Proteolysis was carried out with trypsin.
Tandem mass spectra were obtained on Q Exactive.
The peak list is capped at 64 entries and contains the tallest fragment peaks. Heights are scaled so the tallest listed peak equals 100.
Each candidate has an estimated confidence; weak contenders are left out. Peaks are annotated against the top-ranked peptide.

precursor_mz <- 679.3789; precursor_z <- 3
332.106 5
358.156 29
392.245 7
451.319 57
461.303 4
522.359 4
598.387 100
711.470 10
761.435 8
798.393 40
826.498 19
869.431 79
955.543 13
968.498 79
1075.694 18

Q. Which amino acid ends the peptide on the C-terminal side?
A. K, lysine.

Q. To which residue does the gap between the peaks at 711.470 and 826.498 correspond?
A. The match is aspartate (D): gap 115.028, residue mass 115.027.

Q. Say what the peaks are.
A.
392.245  b1
451.319  y1
598.387  y2
711.470  y3
798.393  b4
826.498  y4
869.431  b5
955.543  y5
968.498  b6

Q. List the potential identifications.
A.
#1 [TMTpro]-SYQDAVLEDIFK[TMTpro]: very high

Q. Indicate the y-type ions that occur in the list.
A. y1, y2, y3, y4 and y5.

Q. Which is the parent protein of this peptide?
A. Peptidyl-prolyl cis-trans isomerase FKBP7 (FKBP7, Q9Y680), residues 188 to 199.

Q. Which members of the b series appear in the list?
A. b1, b4, b5 and b6.